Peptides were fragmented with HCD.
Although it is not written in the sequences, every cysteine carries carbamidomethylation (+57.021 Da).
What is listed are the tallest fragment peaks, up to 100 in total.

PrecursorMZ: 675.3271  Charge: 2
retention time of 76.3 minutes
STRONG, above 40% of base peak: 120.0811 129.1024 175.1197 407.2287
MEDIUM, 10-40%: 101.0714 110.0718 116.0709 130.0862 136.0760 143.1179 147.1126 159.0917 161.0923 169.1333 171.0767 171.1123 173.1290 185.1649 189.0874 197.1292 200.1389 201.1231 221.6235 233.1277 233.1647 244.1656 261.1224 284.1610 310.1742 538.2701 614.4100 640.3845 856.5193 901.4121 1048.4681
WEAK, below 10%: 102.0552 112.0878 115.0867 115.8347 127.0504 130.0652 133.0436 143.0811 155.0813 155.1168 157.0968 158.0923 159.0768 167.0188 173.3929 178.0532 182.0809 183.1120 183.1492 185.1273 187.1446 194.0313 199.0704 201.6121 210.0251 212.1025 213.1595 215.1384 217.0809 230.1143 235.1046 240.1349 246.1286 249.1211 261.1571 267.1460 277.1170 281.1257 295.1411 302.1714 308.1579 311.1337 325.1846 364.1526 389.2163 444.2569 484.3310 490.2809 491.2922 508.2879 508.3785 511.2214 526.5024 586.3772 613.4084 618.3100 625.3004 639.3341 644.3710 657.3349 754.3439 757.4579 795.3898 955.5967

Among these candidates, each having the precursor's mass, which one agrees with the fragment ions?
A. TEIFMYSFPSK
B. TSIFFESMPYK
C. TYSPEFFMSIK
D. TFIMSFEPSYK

B
How many b and y ions does each candidate match? 1 for A, 9 for B, 1 for C and 3 for D.

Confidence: very strong, 99%
Ions assigned: {"120.0811": "imm(F)", "407.2287": "y3", "129.1024": "y1-H2O", "284.1610": "b3-H2O", "136.0760": "imm(Y)", "147.1126": "y1", "189.0874": "b2", "161.0923": "a2", "901.4121": "y7", "310.1742": "y2", "130.0862": "y1-NH3", "171.0767": "b2-H2O", "538.2701": "y4", "625.3004": "y5", "102.0552": "imm(E)", "389.2163": "y3-H2O", "754.3439": "y6", "302.1714": "b3", "364.1526": "int FES", "511.2214": "int FFES"}